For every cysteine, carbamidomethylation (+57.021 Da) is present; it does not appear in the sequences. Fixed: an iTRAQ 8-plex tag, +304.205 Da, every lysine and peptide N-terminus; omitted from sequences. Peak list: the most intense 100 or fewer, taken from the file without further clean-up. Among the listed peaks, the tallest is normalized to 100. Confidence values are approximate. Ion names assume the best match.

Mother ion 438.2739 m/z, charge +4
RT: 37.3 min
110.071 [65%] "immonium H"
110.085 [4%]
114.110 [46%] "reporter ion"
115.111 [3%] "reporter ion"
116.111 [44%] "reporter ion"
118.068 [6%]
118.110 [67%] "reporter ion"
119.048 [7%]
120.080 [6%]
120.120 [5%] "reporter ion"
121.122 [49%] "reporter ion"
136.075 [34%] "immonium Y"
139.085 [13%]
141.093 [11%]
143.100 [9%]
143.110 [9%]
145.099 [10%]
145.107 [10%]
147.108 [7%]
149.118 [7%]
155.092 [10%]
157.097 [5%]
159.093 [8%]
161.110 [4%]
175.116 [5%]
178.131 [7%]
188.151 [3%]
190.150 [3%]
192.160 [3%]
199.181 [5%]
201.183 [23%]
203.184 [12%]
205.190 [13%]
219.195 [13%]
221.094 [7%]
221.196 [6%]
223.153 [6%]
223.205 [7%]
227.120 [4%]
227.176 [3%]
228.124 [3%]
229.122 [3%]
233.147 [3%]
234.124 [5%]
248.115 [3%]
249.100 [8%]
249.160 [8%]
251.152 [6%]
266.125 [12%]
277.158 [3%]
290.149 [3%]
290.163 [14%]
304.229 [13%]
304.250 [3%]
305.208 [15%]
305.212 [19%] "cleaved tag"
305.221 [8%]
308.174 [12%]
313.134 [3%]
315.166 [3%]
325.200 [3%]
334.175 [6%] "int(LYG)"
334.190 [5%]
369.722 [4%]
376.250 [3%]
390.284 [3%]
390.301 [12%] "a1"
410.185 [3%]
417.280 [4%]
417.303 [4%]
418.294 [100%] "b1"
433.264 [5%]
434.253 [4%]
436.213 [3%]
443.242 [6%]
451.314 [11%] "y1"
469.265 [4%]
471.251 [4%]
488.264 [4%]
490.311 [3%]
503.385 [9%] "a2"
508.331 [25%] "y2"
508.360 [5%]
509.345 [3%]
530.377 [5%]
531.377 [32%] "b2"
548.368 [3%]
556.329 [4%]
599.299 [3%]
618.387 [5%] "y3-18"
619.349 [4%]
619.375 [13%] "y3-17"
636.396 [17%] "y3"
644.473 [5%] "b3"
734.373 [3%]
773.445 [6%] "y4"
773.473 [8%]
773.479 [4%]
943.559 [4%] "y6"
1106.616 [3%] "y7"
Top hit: LLLYGLHQGK
Probability correct: 0.99
Chemical formula: C68[13C]14H136N20[15N]2O19 | Error: -5.6 ppm | Bond coverage: 8 of 9 | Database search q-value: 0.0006 | From protein: Tenascin XB (TNXB, A0ABI7YZP1) | Position in protein: 2095-2104 | Observed mass: 1749.066 Da

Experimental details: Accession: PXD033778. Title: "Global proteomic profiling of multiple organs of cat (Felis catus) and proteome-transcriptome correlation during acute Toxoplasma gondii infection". Species sampled: Felis catus. Recorded for this sample: time: 7 days post-infection. The protease used was trypsin. What were the spectra measured on? TripleTOF 5600.